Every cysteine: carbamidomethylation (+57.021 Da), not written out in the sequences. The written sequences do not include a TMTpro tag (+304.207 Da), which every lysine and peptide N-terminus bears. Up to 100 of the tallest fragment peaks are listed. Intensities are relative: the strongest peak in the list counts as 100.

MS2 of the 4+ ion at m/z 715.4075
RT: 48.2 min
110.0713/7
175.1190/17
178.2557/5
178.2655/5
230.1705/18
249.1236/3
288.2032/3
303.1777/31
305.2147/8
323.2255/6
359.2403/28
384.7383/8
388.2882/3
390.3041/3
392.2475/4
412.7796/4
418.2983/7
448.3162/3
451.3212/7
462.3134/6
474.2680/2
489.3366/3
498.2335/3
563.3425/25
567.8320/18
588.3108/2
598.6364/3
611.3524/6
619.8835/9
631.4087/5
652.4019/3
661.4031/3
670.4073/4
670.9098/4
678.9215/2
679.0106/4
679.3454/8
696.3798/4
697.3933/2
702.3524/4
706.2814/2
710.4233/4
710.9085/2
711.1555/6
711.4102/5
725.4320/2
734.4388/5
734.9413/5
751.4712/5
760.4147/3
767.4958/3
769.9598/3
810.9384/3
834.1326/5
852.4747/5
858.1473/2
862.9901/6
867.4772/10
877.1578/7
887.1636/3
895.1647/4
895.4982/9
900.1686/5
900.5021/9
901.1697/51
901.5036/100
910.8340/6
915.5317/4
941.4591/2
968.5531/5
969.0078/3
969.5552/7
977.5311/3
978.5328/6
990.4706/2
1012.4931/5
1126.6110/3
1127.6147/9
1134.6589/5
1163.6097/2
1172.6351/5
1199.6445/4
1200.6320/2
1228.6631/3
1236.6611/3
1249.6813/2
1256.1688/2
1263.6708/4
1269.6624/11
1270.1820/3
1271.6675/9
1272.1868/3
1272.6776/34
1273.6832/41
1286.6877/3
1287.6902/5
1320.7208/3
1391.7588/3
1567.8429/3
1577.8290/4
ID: SKVSDLTQAAN(deam)KNNDALR
Confidence in the match: very high, 99%
Other candidates: none close
Mods: deamidation on N11; Elemental formula: C103[13C]21H211N29[15N]6O40; Calculated mass: 2857.6079 Da; Mass error: -2.5 ppm; Share of listed intensity explained: 28%; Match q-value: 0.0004; Protein match: Desmin (Des, P31001); Species: Mus musculus; Precursor neutral mass: 2857.601 Da; Stretches of unproven order: S4-D5
Identified fragments: 175.1190 y1, 288.2032 y2, 305.2147 intact tag, 359.2403 y3, 392.2475 b1, 412.7796 b2^2, 462.3134 b3^2, 474.2680 y4, 563.3425 b5^2, 567.8320 y7^2, 588.3108 y5, 619.8835 b6^2, 661.4031 b7-H2O^2, 670.4073 b7^2, 670.9098 b7^2 iso1, 696.3798 y10^2, 702.3524 y6, 710.9085 parent-H2O^4, 711.1555 parent-NH3^4, 711.4102 parent-NH3^4 iso1, 725.4320 b8-H2O^2, 734.4388 b8^2, 734.9413 b8^2 iso1, 760.4147 y11^2, 769.9598 b9^2, 810.9384 y12^2, 834.1326 b15^3, 862.9901 b11^2, 867.4772 y13^2, 1134.6589 y7, 1249.6813 y8, 1320.7208 y9, 1391.7588 y10

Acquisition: The sample is from Mus musculus. Conditions of this sample: material: heart. For digestion, trypsin was used. Mass spectrometer: Orbitrap Fusion Lumos. Fragmentation method: HCD.